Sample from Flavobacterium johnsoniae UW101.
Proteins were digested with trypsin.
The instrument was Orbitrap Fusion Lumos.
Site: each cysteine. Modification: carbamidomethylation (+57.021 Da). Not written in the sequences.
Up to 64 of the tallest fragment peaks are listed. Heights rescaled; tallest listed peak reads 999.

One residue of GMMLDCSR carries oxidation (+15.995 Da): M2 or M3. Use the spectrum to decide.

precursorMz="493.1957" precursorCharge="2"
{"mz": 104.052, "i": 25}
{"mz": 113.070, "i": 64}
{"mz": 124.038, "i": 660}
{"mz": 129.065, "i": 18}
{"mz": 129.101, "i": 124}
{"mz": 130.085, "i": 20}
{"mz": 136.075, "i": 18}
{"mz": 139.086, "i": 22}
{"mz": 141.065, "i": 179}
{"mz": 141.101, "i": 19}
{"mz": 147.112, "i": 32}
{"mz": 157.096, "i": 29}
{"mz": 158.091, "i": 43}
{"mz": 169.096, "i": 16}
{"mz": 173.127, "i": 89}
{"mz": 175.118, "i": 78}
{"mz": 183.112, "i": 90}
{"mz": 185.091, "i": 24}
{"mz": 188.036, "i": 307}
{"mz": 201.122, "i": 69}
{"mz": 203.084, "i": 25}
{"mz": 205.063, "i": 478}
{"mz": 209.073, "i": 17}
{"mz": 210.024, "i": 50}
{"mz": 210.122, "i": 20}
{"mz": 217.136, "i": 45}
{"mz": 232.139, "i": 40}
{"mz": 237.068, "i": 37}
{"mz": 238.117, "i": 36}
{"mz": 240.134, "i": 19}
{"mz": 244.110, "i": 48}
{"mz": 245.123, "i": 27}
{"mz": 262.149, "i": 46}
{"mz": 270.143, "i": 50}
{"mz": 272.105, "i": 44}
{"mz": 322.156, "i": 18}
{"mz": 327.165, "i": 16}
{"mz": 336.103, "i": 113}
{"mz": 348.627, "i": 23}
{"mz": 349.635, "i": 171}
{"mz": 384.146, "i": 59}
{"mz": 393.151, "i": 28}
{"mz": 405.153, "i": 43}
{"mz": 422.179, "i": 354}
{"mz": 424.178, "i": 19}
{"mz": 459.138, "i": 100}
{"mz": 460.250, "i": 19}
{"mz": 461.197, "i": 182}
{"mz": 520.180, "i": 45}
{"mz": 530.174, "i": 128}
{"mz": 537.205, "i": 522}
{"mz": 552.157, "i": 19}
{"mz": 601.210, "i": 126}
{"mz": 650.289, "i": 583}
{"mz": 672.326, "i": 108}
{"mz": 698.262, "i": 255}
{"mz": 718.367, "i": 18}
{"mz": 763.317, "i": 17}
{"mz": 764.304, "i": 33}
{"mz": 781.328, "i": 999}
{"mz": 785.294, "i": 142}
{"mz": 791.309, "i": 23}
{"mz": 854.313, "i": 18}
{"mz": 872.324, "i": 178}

b2 at 205.063 and y6 at 781.328 will fit M2 but will not fit M3. Site assignment: M2 (GM[Oxidation]MLDCSR).

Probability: 0.99
Peaks accounted for:
* 175.118 = y1 +R
* 262.149 = y2 +S
* 422.179 = y3 +C
* 537.205 = y4 +D
* 650.289 = y5 +L
* 781.328 = y6 +M
* 205.063 = b2 +GM[Oxidation]
* 336.103 = b3 +M
* 158.091 = y1-17
* 245.123 = y2-17
* 405.153 = y3-17
* 520.180 = y4-17
* 763.317 = y6-18
* 764.304 = y6-17
* 141.065 = b2-64
* 272.105 = b3-64
* 461.197 = precursor-64^2+
* 104.052 = immonium M